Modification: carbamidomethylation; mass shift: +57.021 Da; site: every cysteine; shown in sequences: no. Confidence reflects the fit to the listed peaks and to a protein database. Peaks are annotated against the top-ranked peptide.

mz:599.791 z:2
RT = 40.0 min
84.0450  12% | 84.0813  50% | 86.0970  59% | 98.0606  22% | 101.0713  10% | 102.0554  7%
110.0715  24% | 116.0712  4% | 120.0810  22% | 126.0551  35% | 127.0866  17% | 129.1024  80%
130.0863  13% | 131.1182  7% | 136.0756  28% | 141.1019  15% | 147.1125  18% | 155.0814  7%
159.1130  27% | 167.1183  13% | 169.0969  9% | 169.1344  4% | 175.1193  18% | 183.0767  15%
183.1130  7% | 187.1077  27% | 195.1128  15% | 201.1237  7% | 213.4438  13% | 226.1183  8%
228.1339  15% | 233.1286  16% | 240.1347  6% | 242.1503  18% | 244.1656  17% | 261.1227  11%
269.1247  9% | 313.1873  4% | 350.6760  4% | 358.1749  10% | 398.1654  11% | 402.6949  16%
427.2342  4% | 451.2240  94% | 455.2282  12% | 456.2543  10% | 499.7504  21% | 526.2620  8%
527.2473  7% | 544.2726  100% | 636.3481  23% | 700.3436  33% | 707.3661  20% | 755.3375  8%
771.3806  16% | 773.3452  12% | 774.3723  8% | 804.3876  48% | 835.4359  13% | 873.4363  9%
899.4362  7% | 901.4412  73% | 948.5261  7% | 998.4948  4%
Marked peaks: 147.1125 is y1; 544.2726 is y5; 804.3876 is y7; 402.6949 is y7^2; 901.4412 is y8; 451.2240 is y8^2; 998.4948 is y9; 499.7504 is y9^2; 129.1024 is y1-18; 130.0863 is y1-17; 526.2620 is y5-18; 527.2473 is y5-17; 183.0767 is b2-18; 102.0554 is a1; 269.1247 is internal PGN; 358.1749 is internal PPY; 398.1654 is internal PGNE; 455.2282 is internal PPPY; 84.0450 is E-18 immonium; 84.0813 is K-17 immonium; 136.0756 is Y immonium
Plausible peptides: {"(+42.01)-SAPPPYPGNEK": 0.99}
Modifications: acetylation on the N-terminus
Calculated mass: 1197.5666 Da
Share of listed intensity explained: 50%
Bond coverage: 5 of 10
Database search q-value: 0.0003
Precursor neutral mass: 1197.567 Da

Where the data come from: The sample analysed here came from Dreissena polymorpha. Protease used: trypsin. Instrument used: Q Exactive HF.